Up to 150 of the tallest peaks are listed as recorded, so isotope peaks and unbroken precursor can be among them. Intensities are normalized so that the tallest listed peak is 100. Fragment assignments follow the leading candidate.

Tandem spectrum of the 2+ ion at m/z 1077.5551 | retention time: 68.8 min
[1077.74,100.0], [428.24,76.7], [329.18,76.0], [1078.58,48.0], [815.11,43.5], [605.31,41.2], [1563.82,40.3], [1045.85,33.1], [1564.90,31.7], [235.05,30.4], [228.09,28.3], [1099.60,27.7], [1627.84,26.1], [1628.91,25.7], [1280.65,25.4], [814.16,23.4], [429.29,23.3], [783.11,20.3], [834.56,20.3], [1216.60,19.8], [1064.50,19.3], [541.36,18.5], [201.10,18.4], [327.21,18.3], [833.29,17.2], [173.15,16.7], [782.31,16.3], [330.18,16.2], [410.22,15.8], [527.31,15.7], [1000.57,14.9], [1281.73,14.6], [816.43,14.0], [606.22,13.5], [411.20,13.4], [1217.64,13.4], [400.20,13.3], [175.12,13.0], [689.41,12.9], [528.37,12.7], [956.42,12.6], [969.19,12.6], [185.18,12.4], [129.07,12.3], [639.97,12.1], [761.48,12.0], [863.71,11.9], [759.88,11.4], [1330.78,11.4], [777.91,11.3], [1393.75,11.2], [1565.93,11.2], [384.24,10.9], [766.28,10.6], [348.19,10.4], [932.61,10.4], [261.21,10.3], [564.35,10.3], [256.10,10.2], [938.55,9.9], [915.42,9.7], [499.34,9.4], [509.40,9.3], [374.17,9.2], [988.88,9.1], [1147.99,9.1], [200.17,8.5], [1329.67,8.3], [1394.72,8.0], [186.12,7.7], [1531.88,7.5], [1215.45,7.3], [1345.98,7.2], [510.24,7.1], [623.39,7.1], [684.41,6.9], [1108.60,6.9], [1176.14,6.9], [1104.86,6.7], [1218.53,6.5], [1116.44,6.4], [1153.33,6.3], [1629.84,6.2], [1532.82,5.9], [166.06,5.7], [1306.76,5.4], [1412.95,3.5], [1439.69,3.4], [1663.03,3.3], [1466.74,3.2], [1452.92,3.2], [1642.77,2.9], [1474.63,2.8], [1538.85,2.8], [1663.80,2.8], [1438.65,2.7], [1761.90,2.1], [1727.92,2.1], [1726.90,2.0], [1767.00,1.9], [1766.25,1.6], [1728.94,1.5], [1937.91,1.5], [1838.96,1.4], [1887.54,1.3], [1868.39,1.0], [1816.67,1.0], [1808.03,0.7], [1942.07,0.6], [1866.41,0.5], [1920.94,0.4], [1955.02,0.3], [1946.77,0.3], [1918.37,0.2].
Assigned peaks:
173.15 → a2+
175.12 → y1+
201.10 → b2+
329.18 → b3+
400.20 → a4+
410.22 → b4-H2O+
428.24 → b4+
429.29 → b4+ isotope
499.34 → a5+
509.40 → b5-H2O+
527.31 → b5+
605.31 → y4-H2O+
623.39 → y4+
761.48 → b7+
814.16 → y13++
1064.50 → y8+
1280.65 → y10+
1281.73 → y10+ isotope
1393.75 → y11+
1394.72 → y11+ isotope
1531.88 → b14+
1532.82 → b14+ isotope
1627.84 → y13+
1628.91 → y13+ isotope
1726.90 → y14+
1727.92 → y14+ isotope
Call: TVQVVPHITDAIQEW[Dioxidation]VMR - 0.65; or TVQVVPHITDAIQEWVM[Dioxidation]R - 0.25
Source protein: CTP synthase 1 (CTPS1, P17812)
Location: 110-127

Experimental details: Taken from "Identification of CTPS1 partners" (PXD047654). Sampled organism(s): Homo sapiens. Conditions of this sample: strain: HEK293T; material: cells; extract: GFP-Trap immunoprecipitate, on-bead tryptic digest. Protease used: trypsin. Instrument: Orbitrap Fusion; fragmentation: HCD. Fragment tolerance: 0.5 m/z.